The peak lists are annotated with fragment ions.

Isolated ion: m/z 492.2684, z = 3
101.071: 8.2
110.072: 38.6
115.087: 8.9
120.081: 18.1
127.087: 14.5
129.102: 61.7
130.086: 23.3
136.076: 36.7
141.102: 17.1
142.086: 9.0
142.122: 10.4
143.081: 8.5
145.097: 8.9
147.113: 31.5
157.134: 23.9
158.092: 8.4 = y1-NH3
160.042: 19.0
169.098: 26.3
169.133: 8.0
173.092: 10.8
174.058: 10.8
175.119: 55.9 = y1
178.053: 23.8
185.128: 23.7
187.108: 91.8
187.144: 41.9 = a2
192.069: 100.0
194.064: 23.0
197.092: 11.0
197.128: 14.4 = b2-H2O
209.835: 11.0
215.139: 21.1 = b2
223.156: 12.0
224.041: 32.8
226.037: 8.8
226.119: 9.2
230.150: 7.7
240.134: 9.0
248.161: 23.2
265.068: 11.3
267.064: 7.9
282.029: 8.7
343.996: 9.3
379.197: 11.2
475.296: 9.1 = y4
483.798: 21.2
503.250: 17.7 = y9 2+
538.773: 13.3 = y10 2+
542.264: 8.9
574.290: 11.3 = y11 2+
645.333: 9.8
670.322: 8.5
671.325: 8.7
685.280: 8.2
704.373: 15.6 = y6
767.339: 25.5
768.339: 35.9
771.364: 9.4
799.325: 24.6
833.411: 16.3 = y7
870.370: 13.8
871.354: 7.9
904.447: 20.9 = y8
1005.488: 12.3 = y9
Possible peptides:
1. LTLAATAENDTAKR, confident
Elemental formula: C61H107N19O23; Theoretical neutral mass: 1473.7787 Da; Error: +3.1 ppm; Intensity explained: 20%; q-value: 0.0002; Observed mass: 1473.783 Da; Stretches of unproven order: L1-T2, N9-D10, T11-K13

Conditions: For digestion, trypsin was used. Run on Q Exactive HF.